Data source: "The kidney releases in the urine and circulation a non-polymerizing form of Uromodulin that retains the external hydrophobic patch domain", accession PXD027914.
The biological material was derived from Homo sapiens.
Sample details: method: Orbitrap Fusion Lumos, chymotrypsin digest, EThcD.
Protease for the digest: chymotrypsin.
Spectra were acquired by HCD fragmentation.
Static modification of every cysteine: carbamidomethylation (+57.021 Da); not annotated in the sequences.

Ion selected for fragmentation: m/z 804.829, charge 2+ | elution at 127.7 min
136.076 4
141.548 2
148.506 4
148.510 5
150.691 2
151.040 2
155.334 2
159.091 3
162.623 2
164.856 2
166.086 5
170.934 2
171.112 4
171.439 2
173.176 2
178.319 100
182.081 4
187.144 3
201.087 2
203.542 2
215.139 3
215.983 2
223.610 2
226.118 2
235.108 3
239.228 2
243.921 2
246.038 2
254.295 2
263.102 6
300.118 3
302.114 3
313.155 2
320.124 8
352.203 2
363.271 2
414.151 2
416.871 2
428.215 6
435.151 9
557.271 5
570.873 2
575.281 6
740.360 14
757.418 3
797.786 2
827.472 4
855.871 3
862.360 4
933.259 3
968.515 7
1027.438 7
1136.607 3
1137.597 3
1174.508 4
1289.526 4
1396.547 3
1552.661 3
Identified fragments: {"740.36": "y6", "435.15": "b4", "320.12": "b3", "1027.44": "y9", "166.09": "y1", "1174.51": "y10", "1289.53": "y11", "302.11": "b3-H2O", "313.16": "y2"}
Peptide call: DGFDFGDDPSDKFF - 0.90
Mods: none
Formula: C74H93N15O26
Calculated monoisotopic mass: 1607.6416 Da
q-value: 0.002
Protein match: Fibrinogen gamma chain (FGG, P02679)
Protein's organism: Homo sapiens
Measured neutral mass: 1607.643 Da
Stretches of unproven order: D1-F3, G6-D8, P9-K12